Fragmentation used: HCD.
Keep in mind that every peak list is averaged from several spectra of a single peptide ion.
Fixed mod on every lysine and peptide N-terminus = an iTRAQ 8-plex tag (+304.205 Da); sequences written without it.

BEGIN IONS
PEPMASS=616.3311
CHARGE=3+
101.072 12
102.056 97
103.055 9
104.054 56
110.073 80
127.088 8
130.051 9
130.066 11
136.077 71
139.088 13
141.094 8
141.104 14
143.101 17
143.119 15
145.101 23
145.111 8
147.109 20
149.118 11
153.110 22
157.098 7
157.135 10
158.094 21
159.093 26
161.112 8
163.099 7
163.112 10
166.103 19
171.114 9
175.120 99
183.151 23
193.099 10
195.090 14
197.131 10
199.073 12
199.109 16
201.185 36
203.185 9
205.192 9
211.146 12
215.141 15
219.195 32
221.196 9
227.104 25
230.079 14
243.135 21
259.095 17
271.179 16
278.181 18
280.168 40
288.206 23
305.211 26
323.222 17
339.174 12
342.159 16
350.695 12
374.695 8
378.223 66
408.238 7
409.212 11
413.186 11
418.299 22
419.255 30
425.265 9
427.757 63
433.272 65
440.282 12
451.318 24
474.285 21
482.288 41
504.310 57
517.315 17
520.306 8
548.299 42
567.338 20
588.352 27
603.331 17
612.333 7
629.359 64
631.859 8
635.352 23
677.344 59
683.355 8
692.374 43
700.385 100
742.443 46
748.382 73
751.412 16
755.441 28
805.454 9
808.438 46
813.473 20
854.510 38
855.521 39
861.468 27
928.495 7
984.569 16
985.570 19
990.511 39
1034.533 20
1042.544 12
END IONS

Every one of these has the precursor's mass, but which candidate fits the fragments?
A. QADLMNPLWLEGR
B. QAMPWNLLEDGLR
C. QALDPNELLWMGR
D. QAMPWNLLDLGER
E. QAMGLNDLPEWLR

E

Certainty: 99%
Identified fragments:
101.07 → immonium Q
102.06 → immonium E
104.05 → immonium M
158.09 → y1-NH3
159.09 → immonium W
175.12 → y1
271.18 → y2-NH3
288.21 → y2
305.21 → cleaved tag
350.70 → y5²⁺
413.19 → int PEW
433.27 → b1
474.29 → y3
504.31 → b2
603.33 → y4
635.35 → b3
683.36 → y5-NH3
692.37 → b4
700.39 → y5
805.45 → b5
813.47 → y6
928.50 → y7
1034.53 → b7
1042.54 → y8